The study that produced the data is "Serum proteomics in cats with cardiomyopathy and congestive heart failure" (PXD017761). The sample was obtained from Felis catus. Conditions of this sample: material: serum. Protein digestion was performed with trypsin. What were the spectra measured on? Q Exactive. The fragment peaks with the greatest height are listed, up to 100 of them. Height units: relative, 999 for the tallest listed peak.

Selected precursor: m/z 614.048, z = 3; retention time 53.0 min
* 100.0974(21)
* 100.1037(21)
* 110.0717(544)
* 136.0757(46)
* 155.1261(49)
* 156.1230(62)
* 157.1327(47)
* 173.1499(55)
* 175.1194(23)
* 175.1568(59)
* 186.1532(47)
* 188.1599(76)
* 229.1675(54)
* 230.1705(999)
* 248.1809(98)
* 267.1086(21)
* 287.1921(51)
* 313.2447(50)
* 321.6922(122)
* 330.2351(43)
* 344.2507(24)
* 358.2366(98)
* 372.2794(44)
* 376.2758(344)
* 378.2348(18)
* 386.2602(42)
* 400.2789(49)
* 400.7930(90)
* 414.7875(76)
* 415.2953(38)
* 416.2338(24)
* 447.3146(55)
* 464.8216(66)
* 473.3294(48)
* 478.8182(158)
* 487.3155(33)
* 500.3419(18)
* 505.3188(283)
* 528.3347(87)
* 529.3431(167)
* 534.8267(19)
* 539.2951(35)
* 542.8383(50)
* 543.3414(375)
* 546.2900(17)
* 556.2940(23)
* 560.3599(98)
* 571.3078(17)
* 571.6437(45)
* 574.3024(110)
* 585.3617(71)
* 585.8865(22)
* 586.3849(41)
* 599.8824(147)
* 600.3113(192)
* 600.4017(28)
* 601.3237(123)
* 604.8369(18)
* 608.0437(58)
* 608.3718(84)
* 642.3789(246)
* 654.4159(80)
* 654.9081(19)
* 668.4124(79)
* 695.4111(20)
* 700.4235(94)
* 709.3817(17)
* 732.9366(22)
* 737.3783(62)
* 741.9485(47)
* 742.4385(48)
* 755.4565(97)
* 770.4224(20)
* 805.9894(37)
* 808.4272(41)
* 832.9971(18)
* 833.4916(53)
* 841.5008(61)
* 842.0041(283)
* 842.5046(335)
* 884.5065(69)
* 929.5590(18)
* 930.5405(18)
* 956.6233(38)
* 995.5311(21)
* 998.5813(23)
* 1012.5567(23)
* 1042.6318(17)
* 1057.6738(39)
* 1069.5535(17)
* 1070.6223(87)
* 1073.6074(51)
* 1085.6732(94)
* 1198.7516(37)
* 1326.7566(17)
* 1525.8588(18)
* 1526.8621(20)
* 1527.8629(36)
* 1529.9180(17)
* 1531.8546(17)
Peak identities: y1 376.2758, y2 505.3188, y3 642.3789, y3++ 321.6922, y4 755.4565, y4++ 378.2348, y5 884.5065, y6 1012.5567, y8++ 741.9485, b3++ 414.7875, b4 956.6233, b4++ 478.8182, b5 1085.6732, b5++ 543.3414, b6 1198.7516, b6++ 599.8824, b7++ 668.4124, b8++ 732.9366, y2-H2O 487.3155, y6-NH3 995.5311, b5-NH3++ 534.8267, a1 330.2351, a5 1057.6738, p-H2O+++ 608.0437, p-NH3+++ 608.3718, imm(H) 110.0717, cleaved tag 230.1705
Candidates: {"(tmt)-QK(tmt)LQELHEK(tmt)": "99%"}
Mods: a TMT 6/10/11-plex tag on the N-terminus, a TMT 6/10/11-plex tag on K2 and a TMT 6/10/11-plex tag on K9; Molecular formula: C74[13C]12H145N18[15N]3O22; Matched intensity: 50%; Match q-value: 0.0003; Protein match: Apolipoprotein A-I (APOA1, A0ABI7YH13); Protein's organism: Felis catus; Precursor neutral mass: 1839.122 Da; Residues whose order the peaks leave open: K2-L3